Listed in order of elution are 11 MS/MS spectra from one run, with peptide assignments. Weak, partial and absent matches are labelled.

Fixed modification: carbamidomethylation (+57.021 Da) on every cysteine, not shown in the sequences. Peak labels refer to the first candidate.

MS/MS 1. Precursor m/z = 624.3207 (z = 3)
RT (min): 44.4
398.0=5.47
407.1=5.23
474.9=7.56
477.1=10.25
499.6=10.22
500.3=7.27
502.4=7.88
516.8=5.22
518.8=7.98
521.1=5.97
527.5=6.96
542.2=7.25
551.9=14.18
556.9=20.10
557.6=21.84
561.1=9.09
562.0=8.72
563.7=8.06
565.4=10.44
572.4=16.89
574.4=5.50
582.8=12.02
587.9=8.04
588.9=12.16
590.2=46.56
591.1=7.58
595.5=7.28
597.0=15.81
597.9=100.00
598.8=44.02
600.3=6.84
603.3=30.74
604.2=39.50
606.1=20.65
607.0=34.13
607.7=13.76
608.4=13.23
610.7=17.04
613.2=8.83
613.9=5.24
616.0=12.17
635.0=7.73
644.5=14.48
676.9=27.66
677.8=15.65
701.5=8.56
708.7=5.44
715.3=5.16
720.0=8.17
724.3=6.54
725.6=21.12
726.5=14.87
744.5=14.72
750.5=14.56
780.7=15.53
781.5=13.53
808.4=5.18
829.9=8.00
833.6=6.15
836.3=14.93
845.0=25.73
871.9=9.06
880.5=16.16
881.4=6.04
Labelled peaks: y5+ at 590.2, y9++ at 516.8, b12++ at 676.9, y5+ isotope at 591.1
Candidate sequences:
- SDDRDHLNSLQALMKK, 0.90

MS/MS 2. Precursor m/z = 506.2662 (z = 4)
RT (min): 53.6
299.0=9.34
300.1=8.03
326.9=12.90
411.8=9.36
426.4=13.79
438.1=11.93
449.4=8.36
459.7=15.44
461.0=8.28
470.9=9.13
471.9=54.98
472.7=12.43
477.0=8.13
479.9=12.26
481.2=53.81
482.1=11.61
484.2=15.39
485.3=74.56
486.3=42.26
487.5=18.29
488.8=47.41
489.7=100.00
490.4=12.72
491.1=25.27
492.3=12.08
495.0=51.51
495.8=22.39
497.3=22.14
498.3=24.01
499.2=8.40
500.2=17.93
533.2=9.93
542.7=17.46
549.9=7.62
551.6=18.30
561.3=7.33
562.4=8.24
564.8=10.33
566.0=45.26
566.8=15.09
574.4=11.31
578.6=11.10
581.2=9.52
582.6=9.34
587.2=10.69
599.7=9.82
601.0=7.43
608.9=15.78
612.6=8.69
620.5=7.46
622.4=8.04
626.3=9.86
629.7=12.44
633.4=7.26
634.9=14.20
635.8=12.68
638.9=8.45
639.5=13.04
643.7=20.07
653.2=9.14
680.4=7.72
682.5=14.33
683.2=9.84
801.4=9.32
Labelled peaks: y5+ at 653.2, y10++ at 578.6, b9++ or y4-H2O+ at 498.3
Candidate sequences:
- DPAQIVQDKTSVSHMPIR, 0.90

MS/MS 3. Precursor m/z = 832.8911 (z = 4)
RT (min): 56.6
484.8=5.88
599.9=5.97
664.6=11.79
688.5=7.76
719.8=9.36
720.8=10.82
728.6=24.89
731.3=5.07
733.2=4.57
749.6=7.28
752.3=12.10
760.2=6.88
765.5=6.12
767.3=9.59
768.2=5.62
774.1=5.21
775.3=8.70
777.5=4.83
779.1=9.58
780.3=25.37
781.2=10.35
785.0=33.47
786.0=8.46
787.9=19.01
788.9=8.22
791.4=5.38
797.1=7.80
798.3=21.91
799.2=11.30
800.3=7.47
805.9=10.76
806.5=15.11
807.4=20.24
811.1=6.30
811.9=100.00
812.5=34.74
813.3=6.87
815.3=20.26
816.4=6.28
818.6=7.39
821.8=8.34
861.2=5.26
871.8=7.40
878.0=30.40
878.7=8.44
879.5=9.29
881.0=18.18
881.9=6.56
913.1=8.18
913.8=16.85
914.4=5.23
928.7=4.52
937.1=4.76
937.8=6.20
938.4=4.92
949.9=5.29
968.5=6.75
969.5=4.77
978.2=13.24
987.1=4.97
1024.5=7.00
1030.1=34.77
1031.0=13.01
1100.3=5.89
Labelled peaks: y10+ at 968.5, y13++ +ETE at 664.6, y14++ +Q at 728.6, y15++ +I at 785.0, y16++ +W at 878.0, y17++ +A at 913.8, y18++ +E at 978.2, y20++ +DE at 1100.3, y22+++ +SE at 805.9, y27+++ at 1030.1, b7+ at 914.4, b12++ at 752.3, b13++ +A at 787.9, b14++ +W at 881.0, y8-NH3+ at 767.3, y8-NH3+ isotope at 768.2, y10+ isotope at 969.5
Candidate sequences:
- LQQICRDSEDEEAWIQETEPSAASTHLGK, 0.99

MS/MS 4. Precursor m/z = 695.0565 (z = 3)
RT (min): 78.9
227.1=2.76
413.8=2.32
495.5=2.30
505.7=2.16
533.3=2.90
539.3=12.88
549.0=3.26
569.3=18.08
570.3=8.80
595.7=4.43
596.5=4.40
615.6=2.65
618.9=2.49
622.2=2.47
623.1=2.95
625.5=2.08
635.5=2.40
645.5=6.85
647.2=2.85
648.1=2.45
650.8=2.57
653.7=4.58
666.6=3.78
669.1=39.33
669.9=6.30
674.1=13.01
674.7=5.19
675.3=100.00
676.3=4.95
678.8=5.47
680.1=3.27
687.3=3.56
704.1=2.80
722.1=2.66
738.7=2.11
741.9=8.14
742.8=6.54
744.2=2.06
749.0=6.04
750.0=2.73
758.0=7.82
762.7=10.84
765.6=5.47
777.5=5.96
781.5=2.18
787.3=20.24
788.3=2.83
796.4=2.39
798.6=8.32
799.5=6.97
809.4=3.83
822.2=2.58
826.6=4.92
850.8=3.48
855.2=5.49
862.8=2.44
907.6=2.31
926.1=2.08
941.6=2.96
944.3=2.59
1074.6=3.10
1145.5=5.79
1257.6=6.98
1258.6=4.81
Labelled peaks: y5+ at 569.3, y7+ +KE at 826.6, y12++ at 722.1, y13++ +S at 765.6, b11+ at 1257.6, b13++ +KE at 758.0, b11+ isotope at 1258.6
Candidate sequences:
- [Gln->pyro-Glu]-QESLLSRFEALKEPLAIR, 0.90

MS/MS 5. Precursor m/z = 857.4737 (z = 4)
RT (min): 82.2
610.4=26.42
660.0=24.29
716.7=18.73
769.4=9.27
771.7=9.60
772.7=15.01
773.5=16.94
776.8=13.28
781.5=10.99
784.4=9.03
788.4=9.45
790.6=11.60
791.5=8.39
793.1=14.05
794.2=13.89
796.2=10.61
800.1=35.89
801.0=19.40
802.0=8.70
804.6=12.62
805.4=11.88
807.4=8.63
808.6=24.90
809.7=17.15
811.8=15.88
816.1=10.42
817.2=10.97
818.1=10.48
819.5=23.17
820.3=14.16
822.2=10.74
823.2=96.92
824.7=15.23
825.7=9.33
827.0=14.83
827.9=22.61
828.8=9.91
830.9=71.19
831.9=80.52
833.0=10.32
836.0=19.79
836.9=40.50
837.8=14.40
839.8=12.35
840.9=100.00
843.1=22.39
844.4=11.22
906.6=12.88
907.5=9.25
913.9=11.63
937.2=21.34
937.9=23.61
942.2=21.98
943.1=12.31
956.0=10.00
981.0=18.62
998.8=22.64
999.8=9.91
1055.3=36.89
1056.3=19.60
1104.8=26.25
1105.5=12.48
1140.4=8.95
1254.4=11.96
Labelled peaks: y16++ at 906.6, y17++ +A at 942.2, y18++ +L at 998.8, y19++ +L at 1055.3, y20++ +V at 1104.8, y21++ +A at 1140.4, y23++ +NN at 1254.4, y23+++ at 836.9, b8+ at 807.4, b12++ at 610.4, b16++ at 808.6
Candidate sequences:
- IRAHGGTNINNAVLLAVELLDRSNQAELLPSK, 0.90

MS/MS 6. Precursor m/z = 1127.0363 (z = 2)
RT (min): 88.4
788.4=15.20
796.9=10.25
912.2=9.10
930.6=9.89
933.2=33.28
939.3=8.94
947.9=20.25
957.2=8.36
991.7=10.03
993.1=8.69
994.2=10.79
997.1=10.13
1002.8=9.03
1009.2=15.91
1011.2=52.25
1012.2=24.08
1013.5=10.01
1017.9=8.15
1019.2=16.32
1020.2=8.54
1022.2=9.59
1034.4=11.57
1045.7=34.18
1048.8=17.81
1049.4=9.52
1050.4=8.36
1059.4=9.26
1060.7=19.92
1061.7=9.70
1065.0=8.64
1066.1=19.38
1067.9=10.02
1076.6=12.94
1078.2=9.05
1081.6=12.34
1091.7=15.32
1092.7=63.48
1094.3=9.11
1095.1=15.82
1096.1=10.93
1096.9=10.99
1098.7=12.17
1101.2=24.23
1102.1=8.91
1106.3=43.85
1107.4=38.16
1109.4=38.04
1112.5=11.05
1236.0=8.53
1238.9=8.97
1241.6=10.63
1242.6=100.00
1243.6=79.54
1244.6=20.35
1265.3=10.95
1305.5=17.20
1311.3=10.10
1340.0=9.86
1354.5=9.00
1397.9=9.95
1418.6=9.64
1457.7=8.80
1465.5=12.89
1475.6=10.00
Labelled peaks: y7+ at 788.4, y11+ at 1242.6, y16++ at 933.2, b7+ at 912.2, b8+ +V at 1011.2, b12+ at 1465.5, b8+ isotope at 1012.2, y11+ isotope at 1243.6
Candidate sequences:
- EEEFDFDVPEDLGPLQFVK, 0.90

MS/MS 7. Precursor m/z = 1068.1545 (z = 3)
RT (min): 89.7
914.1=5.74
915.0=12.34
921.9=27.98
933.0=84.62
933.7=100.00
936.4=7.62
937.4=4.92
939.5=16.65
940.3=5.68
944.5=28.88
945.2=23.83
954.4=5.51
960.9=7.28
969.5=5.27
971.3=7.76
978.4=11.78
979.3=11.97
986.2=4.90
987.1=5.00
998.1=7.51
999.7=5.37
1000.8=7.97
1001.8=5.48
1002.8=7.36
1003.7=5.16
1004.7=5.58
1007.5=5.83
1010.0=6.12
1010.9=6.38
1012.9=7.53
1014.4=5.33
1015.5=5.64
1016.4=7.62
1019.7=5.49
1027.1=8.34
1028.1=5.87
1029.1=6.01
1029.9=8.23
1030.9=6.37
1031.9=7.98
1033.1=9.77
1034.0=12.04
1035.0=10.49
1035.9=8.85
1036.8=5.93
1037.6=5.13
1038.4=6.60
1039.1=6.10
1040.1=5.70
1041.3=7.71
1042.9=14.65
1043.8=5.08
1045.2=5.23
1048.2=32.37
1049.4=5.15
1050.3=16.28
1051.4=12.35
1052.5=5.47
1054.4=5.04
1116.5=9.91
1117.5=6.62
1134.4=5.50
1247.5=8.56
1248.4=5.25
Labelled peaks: y16++ at 978.4, b11+ at 1247.5, b18-H2O++ at 1048.2, y18++ or b10-H2O+ at 1116.5, b11+ isotope at 1248.4
Candidate sequences:
- GVNLEESLEYLQFM[Oxidation]ENAEEEEAWLGEK, 0.60

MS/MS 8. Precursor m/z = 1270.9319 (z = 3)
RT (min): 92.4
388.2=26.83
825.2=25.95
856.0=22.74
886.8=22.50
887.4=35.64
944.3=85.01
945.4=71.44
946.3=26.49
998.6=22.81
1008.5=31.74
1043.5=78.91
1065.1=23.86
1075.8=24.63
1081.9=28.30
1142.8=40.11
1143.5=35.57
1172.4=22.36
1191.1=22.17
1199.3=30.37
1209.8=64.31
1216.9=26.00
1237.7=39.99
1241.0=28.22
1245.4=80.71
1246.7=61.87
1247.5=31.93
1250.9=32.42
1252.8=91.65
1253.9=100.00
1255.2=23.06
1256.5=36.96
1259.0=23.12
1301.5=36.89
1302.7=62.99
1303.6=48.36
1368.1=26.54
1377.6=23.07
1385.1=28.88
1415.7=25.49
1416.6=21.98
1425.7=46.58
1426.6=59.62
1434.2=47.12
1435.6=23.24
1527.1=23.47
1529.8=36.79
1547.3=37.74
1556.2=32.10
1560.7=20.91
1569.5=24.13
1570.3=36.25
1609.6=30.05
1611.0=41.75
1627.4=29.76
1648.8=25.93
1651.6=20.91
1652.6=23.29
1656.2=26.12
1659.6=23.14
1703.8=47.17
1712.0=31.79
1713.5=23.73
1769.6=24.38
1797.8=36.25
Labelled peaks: y3+ +LQK at 388.2, y8+ at 887.4, y9+ +G at 944.3, y10+ +V at 1043.5, y13+ +GNS at 1301.5, y15+ +DL at 1529.8, y17++ +NE at 886.8, y20++ +FLE at 1081.9, y23++ +QEA at 1245.4, y28++ at 1569.5, b14++ at 825.2, b20++ at 1199.3, b25++ at 1434.2, b30++ at 1656.2, b31++ +L at 1712.0, y22-H2O++ at 1172.4
Candidate sequences:
- DSEQVDSWMSRQEAFLENEDLGNSVGSVEALLQK, 0.90

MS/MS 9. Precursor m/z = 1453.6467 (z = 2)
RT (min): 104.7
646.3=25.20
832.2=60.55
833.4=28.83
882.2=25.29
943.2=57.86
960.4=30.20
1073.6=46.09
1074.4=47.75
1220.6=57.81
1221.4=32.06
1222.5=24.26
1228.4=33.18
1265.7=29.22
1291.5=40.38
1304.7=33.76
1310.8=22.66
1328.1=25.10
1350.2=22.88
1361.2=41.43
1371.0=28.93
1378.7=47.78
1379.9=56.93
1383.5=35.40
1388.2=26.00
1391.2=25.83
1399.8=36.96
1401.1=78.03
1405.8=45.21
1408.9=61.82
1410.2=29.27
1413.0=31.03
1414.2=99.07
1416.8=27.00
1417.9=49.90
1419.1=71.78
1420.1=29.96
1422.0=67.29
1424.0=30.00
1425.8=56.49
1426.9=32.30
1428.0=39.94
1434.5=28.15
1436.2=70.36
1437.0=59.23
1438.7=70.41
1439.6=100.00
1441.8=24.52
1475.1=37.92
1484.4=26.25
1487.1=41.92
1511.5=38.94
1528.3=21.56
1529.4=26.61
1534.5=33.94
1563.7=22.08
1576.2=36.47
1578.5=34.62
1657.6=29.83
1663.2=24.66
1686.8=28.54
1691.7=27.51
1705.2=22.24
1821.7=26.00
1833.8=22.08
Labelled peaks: y5+ at 646.3, y6+ +W at 832.2, y7+ +Q at 960.4, y8+ +L at 1073.6, y9+ +F at 1220.6, y10+ +A at 1291.5, y11+ +S at 1378.7, y13+ +NA at 1563.7, y14+ +Q at 1691.7, b12+ at 1528.3, b14+ +SA at 1686.8, b15+ +F at 1833.8, y6+ isotope at 833.4, y9+ isotope at 1221.4
Candidate sequences:
- NFEMCQEFEQNASAFLQWIQETR, 0.90

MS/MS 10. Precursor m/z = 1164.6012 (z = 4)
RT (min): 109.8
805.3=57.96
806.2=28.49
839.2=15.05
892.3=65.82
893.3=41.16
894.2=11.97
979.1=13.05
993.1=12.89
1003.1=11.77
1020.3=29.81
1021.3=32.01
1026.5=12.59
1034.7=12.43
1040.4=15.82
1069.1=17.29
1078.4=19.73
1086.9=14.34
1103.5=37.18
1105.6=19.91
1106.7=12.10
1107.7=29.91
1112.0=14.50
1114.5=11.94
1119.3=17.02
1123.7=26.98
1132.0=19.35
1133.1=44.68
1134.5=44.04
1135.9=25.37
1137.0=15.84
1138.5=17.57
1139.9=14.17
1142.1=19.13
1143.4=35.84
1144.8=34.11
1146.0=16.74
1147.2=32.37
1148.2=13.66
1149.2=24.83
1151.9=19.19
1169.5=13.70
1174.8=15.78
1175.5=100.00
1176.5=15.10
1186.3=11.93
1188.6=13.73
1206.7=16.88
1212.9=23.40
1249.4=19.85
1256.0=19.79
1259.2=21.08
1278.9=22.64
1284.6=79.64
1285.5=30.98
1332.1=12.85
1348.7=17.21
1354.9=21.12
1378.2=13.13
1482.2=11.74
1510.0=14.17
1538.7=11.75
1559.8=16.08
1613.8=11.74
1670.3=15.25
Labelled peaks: y6+ at 805.3, y7+ +S at 892.3, y8+ +Q at 1020.3, y25++ at 1510.0, b14+ at 1538.7, y6+ isotope at 806.2, y7+ isotope at 893.3
Candidate sequences:
- VILQAANSDIQQAWVQDINQVLETQRDFLNALQSPIEYQR, 0.90

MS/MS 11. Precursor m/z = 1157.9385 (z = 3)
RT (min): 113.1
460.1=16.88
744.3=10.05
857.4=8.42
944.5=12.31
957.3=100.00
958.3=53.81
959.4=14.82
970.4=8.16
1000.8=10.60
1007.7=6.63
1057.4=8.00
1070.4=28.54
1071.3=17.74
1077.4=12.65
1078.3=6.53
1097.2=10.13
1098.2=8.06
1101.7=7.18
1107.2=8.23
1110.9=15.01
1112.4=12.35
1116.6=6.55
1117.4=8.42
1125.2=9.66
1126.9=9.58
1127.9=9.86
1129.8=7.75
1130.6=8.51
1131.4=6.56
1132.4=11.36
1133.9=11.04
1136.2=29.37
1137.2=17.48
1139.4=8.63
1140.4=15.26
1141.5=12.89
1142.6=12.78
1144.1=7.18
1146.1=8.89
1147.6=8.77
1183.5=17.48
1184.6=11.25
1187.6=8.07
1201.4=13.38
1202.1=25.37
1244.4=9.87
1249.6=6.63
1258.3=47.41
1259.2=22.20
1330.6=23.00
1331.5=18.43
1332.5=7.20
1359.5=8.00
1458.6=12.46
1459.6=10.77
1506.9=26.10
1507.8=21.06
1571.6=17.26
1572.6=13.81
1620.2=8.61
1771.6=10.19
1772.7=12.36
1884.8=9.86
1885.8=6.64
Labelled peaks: y4+ at 460.1, y9+ at 957.3, y10+ +I at 1070.4, y11+ +L at 1183.5, y12+ +F at 1330.6, y19++ at 1057.4, y26+++ at 1000.8, y28+++ +TE at 1077.4, b7+ at 857.4, b8+ +I at 970.4, b10+ +CN at 1244.4, b11+ +D at 1359.5, b13+ +VL at 1571.6, b15+ +SL at 1771.6, b16+ +L at 1884.8, b20++ at 1201.4, b21++ +I at 1258.3, b26++ at 1506.9, b28++ +PE at 1620.2, b9-H2O+ at 1112.4, b19-H2O++ at 1136.2, b12+ or y13+ at 1458.6, y9+ isotope at 958.3, y10+ isotope at 1071.3, y11+ isotope at 1184.6, y12+ isotope at 1331.5, b13+ isotope at 1572.6, b15+ isotope at 1772.7, b16+ isotope at 1885.8
Candidate sequences:
- IETELRDICNDVLSLLEKFLIPNASQPESK, 0.99

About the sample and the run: Proteins were subjected to digestion with trypsin. Fragmentation was done with CID. Fragments were measured at unit resolution, so match them within 0.5 m/z.